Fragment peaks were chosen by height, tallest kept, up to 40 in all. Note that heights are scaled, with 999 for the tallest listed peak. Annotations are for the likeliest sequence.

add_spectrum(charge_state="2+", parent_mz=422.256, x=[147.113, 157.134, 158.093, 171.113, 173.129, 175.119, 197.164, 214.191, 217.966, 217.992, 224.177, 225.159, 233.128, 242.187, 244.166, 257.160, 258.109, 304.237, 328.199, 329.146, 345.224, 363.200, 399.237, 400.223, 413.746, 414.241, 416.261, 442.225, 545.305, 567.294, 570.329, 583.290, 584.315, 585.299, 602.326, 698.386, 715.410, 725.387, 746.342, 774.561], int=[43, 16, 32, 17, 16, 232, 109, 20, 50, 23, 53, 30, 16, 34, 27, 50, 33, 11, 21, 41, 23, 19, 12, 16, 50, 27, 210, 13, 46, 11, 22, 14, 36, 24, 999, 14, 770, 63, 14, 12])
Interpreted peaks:
y1 +R 175.119
y3 +AV 345.224
y4 +A 416.261
y5 +E 545.305
y6 +G 602.326
y7 +L 715.410
b2 +KL 242.187
b6 570.329
y1-NH3 158.093
y2-NH3 257.160
y3-NH3 328.199
y4-NH3 399.237
y6-H2O 584.315
y6-NH3 585.299
y7-NH3 698.386
b2-H2O 224.177
b2-NH3 225.159
a2 214.191
parent-NH3²⁺ 413.746
LG internal 171.113
GEA internal 258.109
GEAA internal 329.146
Matches:
1. KLGEAAVR (99%)
Modified residues: none; Formula: C36H66N12O11; Explained intensity: 85%; Bond coverage: 7 of 7; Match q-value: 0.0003; Protein: Methylcrotonoyl-CoA carboxylase subunit alpha, mitochondrial (MCCC1, Q96RQ3); Residues: 301-308; Protein's organism: Homo sapiens; Neutral mass: 842.497 Da

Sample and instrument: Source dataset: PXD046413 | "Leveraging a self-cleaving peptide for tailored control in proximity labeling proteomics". organism=Homo sapiens. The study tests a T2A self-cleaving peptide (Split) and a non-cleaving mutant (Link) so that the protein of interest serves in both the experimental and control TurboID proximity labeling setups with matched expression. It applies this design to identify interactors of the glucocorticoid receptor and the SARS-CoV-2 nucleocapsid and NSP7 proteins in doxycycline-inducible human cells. Conditions of this sample: material: cells; extract: streptavidin pull-down of biotinylated proteins. Digestion was done with trypsin. What were the spectra measured on? Q Exactive HF. Processing: isotope clusters collapsed and converted to charge 1; other peaks left as measured.